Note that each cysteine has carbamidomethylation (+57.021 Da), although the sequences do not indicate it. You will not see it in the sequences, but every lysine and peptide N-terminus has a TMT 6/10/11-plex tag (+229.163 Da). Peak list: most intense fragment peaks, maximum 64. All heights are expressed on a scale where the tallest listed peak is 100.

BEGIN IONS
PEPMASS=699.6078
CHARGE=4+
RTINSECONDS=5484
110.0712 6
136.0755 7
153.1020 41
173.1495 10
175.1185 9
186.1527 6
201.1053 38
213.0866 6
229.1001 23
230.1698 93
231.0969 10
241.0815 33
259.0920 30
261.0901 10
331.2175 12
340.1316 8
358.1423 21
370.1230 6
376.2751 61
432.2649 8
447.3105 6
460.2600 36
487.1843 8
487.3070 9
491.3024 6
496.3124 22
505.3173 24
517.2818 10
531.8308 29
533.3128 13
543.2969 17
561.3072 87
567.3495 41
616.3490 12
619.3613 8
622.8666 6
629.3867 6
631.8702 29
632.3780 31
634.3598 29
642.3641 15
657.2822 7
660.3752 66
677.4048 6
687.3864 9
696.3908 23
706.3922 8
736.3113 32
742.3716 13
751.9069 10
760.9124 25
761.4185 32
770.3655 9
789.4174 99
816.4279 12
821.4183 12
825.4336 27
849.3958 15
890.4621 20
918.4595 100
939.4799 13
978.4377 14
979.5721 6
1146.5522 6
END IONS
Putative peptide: TETVEEPMEEEEAAKEEK
Certainty: almost certain, 99%
Modified residues: only the fixed ones; Chemical formula: C110[13C]12H198N23[15N]3O45S; Calculated monoisotopic mass: 2794.4039 Da; Error: -0.6 ppm; Intensity explained: 83%; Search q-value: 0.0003; From protein: Endoplasmin (HSP90B1, P14625); Position in protein: 286-303; Taxon: Homo sapiens; Observed mass: 2794.402 Da; Order not fixed by the main ion series: P7-M8
Fragment matches:
  918.4595 b6
  789.4174 b5
  230.1698 intact tag
  561.3072 b3
  660.3752 b4
  376.2751 y1
  567.3495 y6++
  201.1053 int PM-CO
  460.2600 b2
  241.0815 int EE-H2O
  761.4185 a5
  632.3780 a4
  259.0920 int EE
  631.8702 y7++
  531.8308 y5++
  634.3598 y3
  825.4336 y10++
  760.9124 y9++
  505.3173 y2
  696.3908 y8++
  229.1001 int PM
  496.3124 y4++
  358.1423 int EPM
  890.4621 a6
  543.2969 b3-H2O
  642.3641 b4-H2O
  533.3128 a3
  939.4799 y12++
  331.2175 b1
  616.3490 y3-H2O
  816.4279 y10-H2O++
  261.0901 int ME
  231.0969 int ET
  751.9069 y9-H2O++
  687.3864 y8-H2O++
  487.3070 y2-H2O
  487.1843 int EEPM
  340.1316 int EPM-H2O
  432.2649 a2
  213.0866 int ET-H2O
  622.8666 y7-H2O++
  1146.5522 b8

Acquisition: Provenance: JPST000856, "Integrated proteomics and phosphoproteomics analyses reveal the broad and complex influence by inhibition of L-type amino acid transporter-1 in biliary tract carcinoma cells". The specimen is from Homo sapiens. Experimental condition: strain: HuCCT1; material: biliary tract cancer cells; extract: whole proteome. Protein digestion was performed with trypsin. Data were collected on Q Exactive.